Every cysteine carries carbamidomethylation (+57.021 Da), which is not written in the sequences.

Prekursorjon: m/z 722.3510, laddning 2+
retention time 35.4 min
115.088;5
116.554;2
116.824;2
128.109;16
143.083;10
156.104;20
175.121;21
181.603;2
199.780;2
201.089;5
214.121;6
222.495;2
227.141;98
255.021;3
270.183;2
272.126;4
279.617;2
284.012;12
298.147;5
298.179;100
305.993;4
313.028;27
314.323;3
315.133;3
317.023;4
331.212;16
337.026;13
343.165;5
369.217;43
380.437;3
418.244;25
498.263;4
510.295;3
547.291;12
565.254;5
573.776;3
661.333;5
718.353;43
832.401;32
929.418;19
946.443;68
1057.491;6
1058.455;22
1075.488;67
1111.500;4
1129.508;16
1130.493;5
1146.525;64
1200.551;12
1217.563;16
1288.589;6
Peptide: [Acetyl]-IAAAENNGNESGVR, confident, 99%
Elemental formula: C57H94N20O24
Mass error: +8.6 ppm
Cleavages seen: 12 of 13
Protein match: Interferon-induced helicase C domain-containing protein 1 (IFIH1, Q9BYX4)
Order taken from the database: G12-V13
Peak annotations:
115.088 int. AA-CO
128.109 a1
143.083 int. AA
156.104 b1
175.121 y1
201.089 int. AE
214.121 int. AAA
227.141 b2
270.183 a3
272.126 int. AAE
298.179 b3
315.133 int. AEN
331.212 y3
343.165 int. AAAE
369.217 b4
418.244 y4
498.263 b5
547.291 y5
565.254 y11-NH3++
661.333 y6
718.353 y7
832.401 y8
929.418 y9-NH3
946.443 y9
1058.455 y10-NH3
1075.488 y10
1129.508 y11-NH3
1146.525 y11
1217.563 y12
1288.589 y13

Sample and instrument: The sample analysed here came from Homo sapiens. Enzyme: trypsin. Fragmentation was carried out by HCD.